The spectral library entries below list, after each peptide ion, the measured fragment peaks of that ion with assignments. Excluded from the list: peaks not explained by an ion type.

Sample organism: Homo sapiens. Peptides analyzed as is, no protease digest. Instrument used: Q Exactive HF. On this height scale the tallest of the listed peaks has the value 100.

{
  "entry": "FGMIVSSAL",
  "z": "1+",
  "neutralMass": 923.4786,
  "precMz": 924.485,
  "msms": [[72.081, 22, "V immonium"], [86.097, 55, "L/I immonium"], [104.053, 100, "M immonium"], [120.080, 20, "F immonium"], [159.076, 10, "int SA"], [185.165, 7, "int IV-28"], [187.107, 8, "int VS"], [189.070, 7, "int GM"], [203.139, 8, "y2"], [205.097, 24, "b2"], [213.159, 9, "int IV"], [217.136, 14, "int MI-28"], [228.097, 8, "int SSA-18"], [245.132, 8, "int MI"], [246.108, 4, "int SSA"], [300.190, 4, "int IVS"], [302.153, 24, "int GMI"], [308.142, 5, "a3"], [336.137, 94, "b3"], [401.221, 6, "int GMIV"], [421.226, 31, "a4"], [449.221, 18, "b4"]]
}
Match confidence: fairly confident, 95%